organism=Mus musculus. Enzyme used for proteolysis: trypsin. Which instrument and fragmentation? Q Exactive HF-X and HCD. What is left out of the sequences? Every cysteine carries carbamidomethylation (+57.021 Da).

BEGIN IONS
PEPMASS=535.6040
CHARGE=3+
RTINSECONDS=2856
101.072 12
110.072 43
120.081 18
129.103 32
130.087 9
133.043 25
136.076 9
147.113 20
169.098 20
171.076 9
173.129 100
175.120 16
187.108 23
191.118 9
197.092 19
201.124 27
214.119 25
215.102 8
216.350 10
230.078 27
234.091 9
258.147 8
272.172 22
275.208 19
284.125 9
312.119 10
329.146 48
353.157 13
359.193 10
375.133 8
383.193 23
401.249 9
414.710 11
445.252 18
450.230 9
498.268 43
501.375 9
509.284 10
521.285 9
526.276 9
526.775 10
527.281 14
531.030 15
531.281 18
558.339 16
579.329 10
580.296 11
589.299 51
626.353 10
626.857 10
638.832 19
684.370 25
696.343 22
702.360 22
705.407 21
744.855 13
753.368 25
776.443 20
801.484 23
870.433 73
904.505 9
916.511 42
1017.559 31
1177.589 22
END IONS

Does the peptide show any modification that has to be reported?
Yes, it is modified: deamidation on N7.

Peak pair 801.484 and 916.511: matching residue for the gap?
They sit 115.027 apart, and that matches asparagine (N) with deamidation (residue mass 115.027).

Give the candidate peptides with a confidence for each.
VNDVCTN[+0.9840]GQDLIKK [0.99]

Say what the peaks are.
147.11: y1 | 275.21: y2 | 501.38: y4 | 801.48: y7 | 401.25: y7^2 | 916.51: y8 | 1017.56: y9 | 509.28: y9^2 | 1177.59: y10 | 589.30: y10^2 | 638.83: y11^2 | 696.34: y12^2 | 753.37: y13^2 | 214.12: b2 | 329.15: b3 | 129.10: y1-18 | 130.09: y1-17 | 580.30: y10-18^2 | 744.86: y13-17^2 | 197.09: b2-17 | 312.12: b3-17 | 375.13: int(DVC) | 101.07: imm. Q | 133.04: imm. C(cam)

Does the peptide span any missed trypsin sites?
Uncut after K13; total 1.

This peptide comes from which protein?
Spectrin alpha chain, non-erythrocytic 1 (Sptan1, P16546), residues 1926 to 1939.

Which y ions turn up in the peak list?
y1, y2, y4, y7, y8, y9, y10, y11, y12 and y13.

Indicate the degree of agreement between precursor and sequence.
The error is +1.6 ppm relative to the theoretical m/z of 535.6031.